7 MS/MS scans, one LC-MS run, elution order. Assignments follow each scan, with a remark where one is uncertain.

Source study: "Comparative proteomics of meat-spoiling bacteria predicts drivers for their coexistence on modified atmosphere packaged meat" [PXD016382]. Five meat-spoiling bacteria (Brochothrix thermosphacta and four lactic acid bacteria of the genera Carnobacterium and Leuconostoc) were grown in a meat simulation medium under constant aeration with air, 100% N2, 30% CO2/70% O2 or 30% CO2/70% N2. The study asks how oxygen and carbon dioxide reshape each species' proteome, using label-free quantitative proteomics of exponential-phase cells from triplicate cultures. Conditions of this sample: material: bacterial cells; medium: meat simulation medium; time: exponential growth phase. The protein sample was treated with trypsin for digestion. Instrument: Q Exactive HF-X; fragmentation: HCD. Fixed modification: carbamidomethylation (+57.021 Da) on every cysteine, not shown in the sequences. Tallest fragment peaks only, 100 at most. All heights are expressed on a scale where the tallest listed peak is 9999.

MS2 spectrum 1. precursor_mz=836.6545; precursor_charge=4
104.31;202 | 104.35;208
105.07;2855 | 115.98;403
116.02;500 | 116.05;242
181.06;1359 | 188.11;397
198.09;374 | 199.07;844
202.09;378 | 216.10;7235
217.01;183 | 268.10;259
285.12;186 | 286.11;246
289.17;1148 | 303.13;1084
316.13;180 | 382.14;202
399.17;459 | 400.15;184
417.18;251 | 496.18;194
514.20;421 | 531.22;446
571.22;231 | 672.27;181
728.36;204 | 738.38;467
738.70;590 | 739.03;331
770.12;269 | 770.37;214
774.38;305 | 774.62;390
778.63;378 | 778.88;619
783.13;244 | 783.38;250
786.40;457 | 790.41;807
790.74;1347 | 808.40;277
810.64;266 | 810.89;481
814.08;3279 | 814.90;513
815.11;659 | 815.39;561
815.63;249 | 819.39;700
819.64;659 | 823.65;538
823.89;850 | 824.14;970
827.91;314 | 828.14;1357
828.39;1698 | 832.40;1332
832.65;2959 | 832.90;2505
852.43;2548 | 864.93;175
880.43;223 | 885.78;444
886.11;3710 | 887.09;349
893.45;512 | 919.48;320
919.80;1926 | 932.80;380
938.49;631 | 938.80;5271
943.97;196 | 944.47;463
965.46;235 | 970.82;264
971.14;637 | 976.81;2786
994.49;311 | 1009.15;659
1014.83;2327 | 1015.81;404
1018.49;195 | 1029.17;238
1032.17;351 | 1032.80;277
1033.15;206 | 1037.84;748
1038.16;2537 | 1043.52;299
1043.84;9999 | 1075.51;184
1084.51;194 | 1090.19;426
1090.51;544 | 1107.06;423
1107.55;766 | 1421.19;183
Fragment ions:
y2	289.17
y8	786.40
y17++	864.93
y18++	893.45
y19++	943.97
y20++	994.49
y22++	1107.06
y22+++	738.38
y23+++	790.41
y24+++	814.08
y26+++	885.78
y31+++	1043.52
y32++++	814.90
b2	216.10
b3	303.13
b4	417.18
b5	531.22
b24+++	815.39
b2-H2O	198.09
b2-NH3	199.07
b3-H2O	285.12
b3-NH3	286.11
b4-H2O	399.17
b4-NH3	400.15
b5-NH3	514.20
b6-NH3	571.22
b7-NH3	672.27
a2	188.11
prec-NH3++++	832.40
int(SNN)	316.13
y23+++ iso1	790.74
prec-NH3++++ iso1	832.65
prec-NH3++++ iso2	832.90
y22++ iso1	1107.55
ID: SQSNNGTTNARPQTTGTGTTRPQSNGPAASNNR (strong)
PTMs: none
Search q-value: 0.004
Protein: Translation initiation factor IF-2 (infB, A0A5F0MBC6)

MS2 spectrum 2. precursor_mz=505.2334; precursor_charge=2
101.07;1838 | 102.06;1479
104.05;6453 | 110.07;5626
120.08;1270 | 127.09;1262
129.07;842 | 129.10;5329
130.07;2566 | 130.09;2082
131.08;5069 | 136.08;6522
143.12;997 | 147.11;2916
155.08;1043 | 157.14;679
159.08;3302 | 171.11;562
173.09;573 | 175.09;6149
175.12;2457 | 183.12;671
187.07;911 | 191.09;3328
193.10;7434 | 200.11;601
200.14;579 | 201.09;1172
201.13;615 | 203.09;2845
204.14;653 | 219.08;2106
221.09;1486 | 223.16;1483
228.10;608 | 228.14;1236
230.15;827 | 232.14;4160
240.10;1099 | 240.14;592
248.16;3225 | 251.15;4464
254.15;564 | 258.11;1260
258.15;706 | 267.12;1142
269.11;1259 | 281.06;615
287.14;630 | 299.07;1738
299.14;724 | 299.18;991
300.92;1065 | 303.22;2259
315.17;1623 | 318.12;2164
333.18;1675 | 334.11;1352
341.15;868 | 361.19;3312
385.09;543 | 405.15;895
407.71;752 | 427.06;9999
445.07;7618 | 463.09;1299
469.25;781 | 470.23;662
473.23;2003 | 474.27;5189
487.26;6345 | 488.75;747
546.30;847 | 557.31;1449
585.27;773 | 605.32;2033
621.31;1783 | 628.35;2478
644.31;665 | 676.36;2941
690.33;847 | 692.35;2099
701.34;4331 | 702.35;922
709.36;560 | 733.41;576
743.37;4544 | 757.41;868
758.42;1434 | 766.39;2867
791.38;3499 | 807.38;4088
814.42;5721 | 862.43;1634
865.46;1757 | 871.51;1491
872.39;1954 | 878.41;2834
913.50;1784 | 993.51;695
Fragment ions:
y1	175.12
y2	232.14
y3	361.19
y4	474.27
y5	621.31
y6	692.35
y7	807.38
y8	878.41
b2	203.09
b3	318.12
y5-CH4SO	557.31
y6-CH4SO	628.35
y8-CH4SO	814.42
b6-CH4SO	585.27
a2	175.09
prec-CH4SO++	473.23
int(ADA)	258.11
int(DAM(+15.99))	334.11
int(ADAM(+15.99))	405.15
imm. E	102.06
imm. M	104.05
ID: MADAM(+15.99)IEGR (moderate); else M(+15.99)ADAMIEGR (very weak)

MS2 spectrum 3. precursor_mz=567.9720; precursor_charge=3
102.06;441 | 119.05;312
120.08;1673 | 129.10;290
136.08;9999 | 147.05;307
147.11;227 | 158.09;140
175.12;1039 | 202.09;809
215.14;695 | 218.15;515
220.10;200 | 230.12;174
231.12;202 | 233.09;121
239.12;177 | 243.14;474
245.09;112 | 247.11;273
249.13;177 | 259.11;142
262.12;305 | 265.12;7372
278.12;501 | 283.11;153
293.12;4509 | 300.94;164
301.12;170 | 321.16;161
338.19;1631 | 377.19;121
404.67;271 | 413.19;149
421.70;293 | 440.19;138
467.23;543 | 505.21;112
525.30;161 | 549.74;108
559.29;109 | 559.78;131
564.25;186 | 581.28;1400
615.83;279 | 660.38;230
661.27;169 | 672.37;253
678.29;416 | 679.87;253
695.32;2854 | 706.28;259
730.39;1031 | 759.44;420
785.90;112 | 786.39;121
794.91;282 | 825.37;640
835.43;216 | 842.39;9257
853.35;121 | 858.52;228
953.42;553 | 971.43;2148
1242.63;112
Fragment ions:
y1	147.11
y2	218.15
y10++	559.29
y11++	615.83
y12++	679.87
y13++	730.39
y14++	794.91
b2	243.14
y1-H2O	129.10
y14-H2O++	785.90
y14-NH3++	786.39
a2	215.14
imm. E	102.06
ID: LETQINRLENGTDAK (strong)
PTMs: none
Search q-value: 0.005

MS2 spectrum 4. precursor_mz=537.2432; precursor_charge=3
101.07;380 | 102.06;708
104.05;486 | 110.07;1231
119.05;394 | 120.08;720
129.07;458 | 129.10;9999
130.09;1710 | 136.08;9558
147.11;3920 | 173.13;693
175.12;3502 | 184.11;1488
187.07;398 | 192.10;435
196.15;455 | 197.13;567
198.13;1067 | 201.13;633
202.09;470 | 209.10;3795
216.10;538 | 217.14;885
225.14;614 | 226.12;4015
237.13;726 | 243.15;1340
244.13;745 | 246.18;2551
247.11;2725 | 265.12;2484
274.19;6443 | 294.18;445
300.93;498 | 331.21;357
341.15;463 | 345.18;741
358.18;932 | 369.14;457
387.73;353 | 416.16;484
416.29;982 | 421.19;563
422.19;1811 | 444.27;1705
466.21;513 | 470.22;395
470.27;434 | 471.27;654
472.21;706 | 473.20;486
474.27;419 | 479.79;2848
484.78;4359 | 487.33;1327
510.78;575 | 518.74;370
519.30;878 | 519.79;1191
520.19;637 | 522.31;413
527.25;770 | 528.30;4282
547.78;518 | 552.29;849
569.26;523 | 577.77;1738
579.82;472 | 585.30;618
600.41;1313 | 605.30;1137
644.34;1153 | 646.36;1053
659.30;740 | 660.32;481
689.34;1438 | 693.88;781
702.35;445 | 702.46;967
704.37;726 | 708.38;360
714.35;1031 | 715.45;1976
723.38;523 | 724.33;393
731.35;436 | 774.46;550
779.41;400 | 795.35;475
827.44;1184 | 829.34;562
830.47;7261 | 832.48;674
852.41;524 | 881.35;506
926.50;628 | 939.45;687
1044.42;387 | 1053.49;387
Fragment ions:
y1	175.12
y2	274.19
y4	552.29
y5	689.34
y5++	345.18
y6	852.41
y7	939.45
y7++	470.22
y8	1053.49
y8++	527.25
y9++	577.77
y10++	659.30
y8-NH3++	518.74
y9-NH3++	569.26
a1	102.06
a2	265.12
int(HYD)	416.16
imm. H	110.07
imm. Y	136.08
ID: EYYTNSYHYDVR (very strong)
PTMs: none
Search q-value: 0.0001
Likely also present: NKDDIAGIVK [z=2] - y1 147.11, b2 243.15, y2 246.18, b3 358.18, y4 416.29, b4 473.20, y5 487.33, y6 600.41, b7 714.35, b8 827.44, y8 830.47, b9 926.50

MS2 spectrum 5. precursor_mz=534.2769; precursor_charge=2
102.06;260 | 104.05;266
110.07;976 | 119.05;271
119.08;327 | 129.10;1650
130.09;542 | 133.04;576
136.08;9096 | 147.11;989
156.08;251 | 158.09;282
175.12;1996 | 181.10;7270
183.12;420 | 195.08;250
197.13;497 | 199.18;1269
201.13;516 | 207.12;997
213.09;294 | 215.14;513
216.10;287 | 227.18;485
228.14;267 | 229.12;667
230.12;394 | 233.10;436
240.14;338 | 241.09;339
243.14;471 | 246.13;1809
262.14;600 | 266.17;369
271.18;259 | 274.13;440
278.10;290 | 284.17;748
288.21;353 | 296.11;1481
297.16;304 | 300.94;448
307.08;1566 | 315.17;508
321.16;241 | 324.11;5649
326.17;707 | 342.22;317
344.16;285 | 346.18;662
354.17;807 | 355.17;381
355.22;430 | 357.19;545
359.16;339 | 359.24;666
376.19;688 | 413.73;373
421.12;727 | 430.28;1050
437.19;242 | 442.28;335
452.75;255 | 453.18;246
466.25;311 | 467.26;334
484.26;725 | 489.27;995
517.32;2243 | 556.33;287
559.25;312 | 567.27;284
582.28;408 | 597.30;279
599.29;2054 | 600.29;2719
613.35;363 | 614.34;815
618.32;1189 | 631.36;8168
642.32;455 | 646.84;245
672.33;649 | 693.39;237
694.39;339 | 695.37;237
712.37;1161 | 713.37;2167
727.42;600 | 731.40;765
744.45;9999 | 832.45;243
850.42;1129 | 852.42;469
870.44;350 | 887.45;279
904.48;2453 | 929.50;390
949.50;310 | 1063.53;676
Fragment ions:
y1	175.12
y2	288.21
y3	359.24
y4	430.28
y5	517.32
y6	631.36
y7	744.45
y8	904.48
y8++	452.75
b2	324.11
b3	437.19
y1-NH3	158.09
y2-NH3	271.18
y3-NH3	342.22
y6-H2O	613.35
y6-NH3	614.34
y7-NH3	727.42
y8-NH3	887.45
a2	296.11
int(IN)	228.14
int(SAA)	230.12
int(CI-CO)	246.13
int(CI)	274.13
int(INS-H2O)	297.16
int(INS)	315.17
int(NSAA)	344.16
imm. C(cam)	133.04
imm. Y	136.08
ID: YCINSAALR (very strong)
PTMs: only the fixed ones
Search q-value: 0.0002
Likely also present: LDEKGEPTLELNDK [z=3] - y1 147.11, b2 229.12, y2 262.14, y3 376.19, y4 489.27, y5 618.32, b6 672.33, y6 731.40, y7 832.45, b8 870.44, y8 929.50

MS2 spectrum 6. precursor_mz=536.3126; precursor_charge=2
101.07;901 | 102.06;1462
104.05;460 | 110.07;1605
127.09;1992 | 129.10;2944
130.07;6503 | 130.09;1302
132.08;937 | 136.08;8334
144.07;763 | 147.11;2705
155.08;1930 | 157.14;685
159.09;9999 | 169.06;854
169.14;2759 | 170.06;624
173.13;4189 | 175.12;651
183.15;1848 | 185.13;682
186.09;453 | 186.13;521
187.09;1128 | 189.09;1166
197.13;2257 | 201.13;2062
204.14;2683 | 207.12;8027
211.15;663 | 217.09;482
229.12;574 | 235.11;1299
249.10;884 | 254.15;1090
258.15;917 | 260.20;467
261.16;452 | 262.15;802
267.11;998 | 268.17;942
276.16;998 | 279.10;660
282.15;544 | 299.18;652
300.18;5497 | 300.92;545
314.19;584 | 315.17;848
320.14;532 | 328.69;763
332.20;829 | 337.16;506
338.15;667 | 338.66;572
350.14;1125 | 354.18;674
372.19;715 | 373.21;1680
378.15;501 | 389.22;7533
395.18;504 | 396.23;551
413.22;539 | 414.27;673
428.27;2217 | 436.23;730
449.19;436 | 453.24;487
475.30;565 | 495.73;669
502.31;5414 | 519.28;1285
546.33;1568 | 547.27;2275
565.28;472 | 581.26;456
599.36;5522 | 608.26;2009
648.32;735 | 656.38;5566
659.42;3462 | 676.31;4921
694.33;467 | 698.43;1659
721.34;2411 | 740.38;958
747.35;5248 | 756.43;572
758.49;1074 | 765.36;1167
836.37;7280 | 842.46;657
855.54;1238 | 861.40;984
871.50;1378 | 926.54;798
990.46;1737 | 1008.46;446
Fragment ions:
y1	147.11
y2	276.16
y3	373.21
y8	871.50
b2	201.13
b3	258.15
b4	372.19
y1-H2O	129.10
y1-NH3	130.09
b4-H2O	354.18
a2	173.13
imm. E	102.06
ID: SIGNTILPEK (strong)
PTMs: none
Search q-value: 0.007
Protein: Isoleucine--tRNA ligase (ileS, A0AAW8R899)

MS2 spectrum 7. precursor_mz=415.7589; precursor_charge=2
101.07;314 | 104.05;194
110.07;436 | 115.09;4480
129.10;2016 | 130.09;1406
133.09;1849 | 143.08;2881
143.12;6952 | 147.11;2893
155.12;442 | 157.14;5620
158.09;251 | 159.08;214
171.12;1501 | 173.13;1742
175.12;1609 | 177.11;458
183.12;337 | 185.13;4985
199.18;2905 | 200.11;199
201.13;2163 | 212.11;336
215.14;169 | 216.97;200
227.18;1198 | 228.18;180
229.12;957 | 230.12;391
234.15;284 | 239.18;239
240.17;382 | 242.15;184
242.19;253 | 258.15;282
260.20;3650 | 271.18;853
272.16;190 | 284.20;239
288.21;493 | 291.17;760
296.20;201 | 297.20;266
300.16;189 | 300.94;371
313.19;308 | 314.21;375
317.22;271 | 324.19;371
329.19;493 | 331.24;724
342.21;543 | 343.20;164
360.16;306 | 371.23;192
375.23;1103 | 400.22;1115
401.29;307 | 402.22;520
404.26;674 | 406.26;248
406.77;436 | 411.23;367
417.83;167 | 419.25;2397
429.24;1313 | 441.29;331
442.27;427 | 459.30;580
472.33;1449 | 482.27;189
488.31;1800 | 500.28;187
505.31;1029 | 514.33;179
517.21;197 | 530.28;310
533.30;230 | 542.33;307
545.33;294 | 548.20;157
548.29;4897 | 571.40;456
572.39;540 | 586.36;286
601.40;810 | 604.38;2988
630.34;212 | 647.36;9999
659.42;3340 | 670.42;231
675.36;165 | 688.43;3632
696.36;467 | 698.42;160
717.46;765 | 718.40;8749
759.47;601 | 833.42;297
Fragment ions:
y1	147.11
y2	260.20
y3	375.23
y4	488.31
y5	601.40
y6	688.43
y7	759.47
b2	143.08
b3	230.12
b4	343.20
y1-H2O	129.10
y1-NH3	130.09
y2-H2O	242.19
y6-H2O	670.42
y7-H2O++	371.23
b3-H2O	212.11
a2	115.09
int(ASL)	272.16
int(SLI-H2O)	296.20
int(SLI)	314.21
int(LID)	342.21
int(SLID)	429.24
ID: AASLIDIK (very strong)
PTMs: none
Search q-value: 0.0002
Protein: ATP synthase gamma chain (atpG, A0AAW8R6J2)
Likely also present: IAVEMLR [z=2] - y1 175.12, b2 185.13, b3 284.20, y2 288.21, y3 419.25, y4 548.29, y5 647.36, y6 718.40